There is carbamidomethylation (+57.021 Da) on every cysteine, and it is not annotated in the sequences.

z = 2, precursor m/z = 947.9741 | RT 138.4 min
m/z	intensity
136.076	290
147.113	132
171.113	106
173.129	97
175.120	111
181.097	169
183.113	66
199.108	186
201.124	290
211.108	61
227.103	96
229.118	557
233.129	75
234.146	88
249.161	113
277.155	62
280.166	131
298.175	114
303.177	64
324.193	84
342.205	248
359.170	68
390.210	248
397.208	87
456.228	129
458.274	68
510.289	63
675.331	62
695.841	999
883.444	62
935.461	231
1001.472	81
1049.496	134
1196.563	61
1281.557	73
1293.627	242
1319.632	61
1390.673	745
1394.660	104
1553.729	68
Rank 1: EVIYPPFNPYAVDTGGR, confident, 99%
Mods: none
Chemical formula: C88H127N21O26
Calculated monoisotopic mass: 1893.9261 Da
Error: +4.0 ppm
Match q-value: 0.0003
Protein match: Uncharacterized protein C05D11.1 (C05D11.1, P48053)
Position in protein: 171-187
Fragment assignments:
* 136.076 = immonium Y
* 171.113 = internal AV
* 175.120 = y1+
* 201.124 = a2+
* 211.108 = b2-H2O+
* 229.118 = b2+
* 249.161 = internal IY-CO
* 277.155 = internal IY
* 324.193 = b3-H2O+
* 342.205 = b3+
* 359.170 = internal PFN
* 390.210 = y4+
* 675.331 = y7+
* 695.841 = y13++
* 883.444 = y16++
* 935.461 = y9+
* 1049.496 = y10+
* 1196.563 = y11+
* 1293.627 = y12+
* 1390.673 = y13+
* 1553.729 = y14+

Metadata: Organisms in this study: Caenorhabditis elegans and Homo sapiens. Enzyme used for proteolysis: trypsin. Note that the data were acquired on Q Exactive HF with HCD fragmentation.